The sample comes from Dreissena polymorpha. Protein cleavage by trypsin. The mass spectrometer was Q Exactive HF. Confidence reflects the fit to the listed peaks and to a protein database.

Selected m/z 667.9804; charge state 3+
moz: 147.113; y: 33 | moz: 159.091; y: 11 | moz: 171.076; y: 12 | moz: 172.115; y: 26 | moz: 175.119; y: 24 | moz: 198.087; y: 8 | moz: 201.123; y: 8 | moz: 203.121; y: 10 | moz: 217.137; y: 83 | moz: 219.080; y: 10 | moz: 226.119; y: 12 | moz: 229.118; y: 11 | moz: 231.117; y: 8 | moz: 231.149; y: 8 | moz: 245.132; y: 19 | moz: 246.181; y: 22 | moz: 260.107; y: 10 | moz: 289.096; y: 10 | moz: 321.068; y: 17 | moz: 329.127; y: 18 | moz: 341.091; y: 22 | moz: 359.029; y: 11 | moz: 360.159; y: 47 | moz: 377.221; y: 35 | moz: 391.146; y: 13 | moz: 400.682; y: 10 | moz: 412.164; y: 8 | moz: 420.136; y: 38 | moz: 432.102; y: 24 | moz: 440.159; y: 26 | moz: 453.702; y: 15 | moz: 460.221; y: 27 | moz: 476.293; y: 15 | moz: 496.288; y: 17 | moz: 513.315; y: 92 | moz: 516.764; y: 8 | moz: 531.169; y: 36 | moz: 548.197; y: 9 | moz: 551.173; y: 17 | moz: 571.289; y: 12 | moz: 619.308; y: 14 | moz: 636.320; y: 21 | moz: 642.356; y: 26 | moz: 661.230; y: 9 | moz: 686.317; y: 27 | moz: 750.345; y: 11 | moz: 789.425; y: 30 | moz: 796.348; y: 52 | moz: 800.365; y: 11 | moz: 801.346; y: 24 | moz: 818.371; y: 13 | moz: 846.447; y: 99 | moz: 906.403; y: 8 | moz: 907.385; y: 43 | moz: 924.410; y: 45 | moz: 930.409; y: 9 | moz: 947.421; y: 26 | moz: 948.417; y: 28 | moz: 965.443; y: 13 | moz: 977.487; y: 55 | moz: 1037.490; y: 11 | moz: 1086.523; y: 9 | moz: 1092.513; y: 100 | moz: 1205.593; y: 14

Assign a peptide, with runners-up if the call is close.
QSMKLDDFIQC[Carbamidomethyl]C[Carbamidomethyl]VMVK, confident

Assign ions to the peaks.
147.11  y1
246.18  y2
377.22  y3
476.29  y4
636.32  y5
796.35  y6
924.41  y7
1037.49  y8
818.37  b7
965.44  b8
907.39  y7-NH3
198.09  b2-H2O
329.13  b3-H2O
571.29  b5-NH3
686.32  b6-NH3
800.37  b7-H2O
801.35  b7-NH3
400.68  b7-H2O 2+
947.42  b8-H2O
948.42  b8-NH3
391.15  internal C[Carbamidomethyl]VM
420.14  internal C[Carbamidomethyl]C[Carbamidomethyl]V
548.20  internal QC[Carbamidomethyl]C[Carbamidomethyl]V
551.17  internal C[Carbamidomethyl]C[Carbamidomethyl]VM

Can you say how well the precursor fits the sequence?
By calculation the m/z is 667.9803, which means an error of +0.1 ppm.

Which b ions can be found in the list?
b7 and b8.

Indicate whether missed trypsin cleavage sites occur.
n = 1; after K4.

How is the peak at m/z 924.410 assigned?
The ion at m/z 924.410 is y7, corresponding to the last 7 residues (QCCVMVK), charge 1+.